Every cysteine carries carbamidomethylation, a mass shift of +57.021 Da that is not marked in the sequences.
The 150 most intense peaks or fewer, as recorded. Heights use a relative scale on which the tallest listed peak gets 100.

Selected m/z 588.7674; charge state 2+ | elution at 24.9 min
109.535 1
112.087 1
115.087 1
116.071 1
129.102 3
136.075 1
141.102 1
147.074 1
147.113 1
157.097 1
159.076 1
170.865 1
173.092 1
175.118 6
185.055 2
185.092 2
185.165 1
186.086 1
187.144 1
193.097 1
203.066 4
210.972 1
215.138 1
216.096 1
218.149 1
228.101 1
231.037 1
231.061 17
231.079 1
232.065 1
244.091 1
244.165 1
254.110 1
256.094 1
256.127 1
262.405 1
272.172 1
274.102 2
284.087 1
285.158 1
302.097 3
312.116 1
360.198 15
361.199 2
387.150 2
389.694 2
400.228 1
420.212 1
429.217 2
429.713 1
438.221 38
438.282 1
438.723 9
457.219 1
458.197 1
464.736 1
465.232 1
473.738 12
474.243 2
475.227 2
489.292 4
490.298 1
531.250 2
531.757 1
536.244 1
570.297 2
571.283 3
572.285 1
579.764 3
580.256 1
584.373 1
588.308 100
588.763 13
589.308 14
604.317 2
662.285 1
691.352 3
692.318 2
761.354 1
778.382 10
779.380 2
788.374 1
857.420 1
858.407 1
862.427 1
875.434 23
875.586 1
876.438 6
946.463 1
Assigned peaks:
175.118  y1+
489.292  y3+
604.317  y4+
691.352  y5+
778.382  y6+
389.694  y6++
875.434  y7+
438.221  y7++
946.463  y8+
473.738  y8++
531.250  y9++
231.061  b2+
302.097  b3+
761.354  y6-NH3+
857.420  y7-H2O+
858.407  y7-NH3+
429.217  y7-H2O++
464.736  y8-H2O++
284.087  b3-H2O+
203.066  a2+
274.102  a3+
579.764  prec-H2O++
580.256  prec-NH3++
588.763  prec++
157.097  int PS-CO
185.092  int PS
256.127  int APS
387.150  int PSSD
112.087  imm(R-NH3)
232.065  b2+ isotope
438.723  y7++ isotope
474.243  y8++ isotope
490.298  y3+ isotope
779.380  y6+ isotope
876.438  y7+ isotope
Proposed sequence: DDAPSSDKWR
How sure: 0.99
Other candidates: none
Modified residues: none | Calculated monoisotopic mass: 1175.5207 Da | Error: -0.4 ppm | Backbone bonds with an ion: 8 of 9 | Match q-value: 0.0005 | Neutral mass: 1175.520 Da

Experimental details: The sample comes from Marchantia polymorpha. Conditions of this sample: run type: fraction series; material: thallus with rhizoids; pooled conditions: Tak-1, Tak-2, Mpfer-1, Mpmri-1; extract: strong cation exchange fractionation; fraction: SCX fraction 5. The sample was digested using trypsin. The instrument in this experiment was Q Exactive Plus; ions were fragmented by HCD.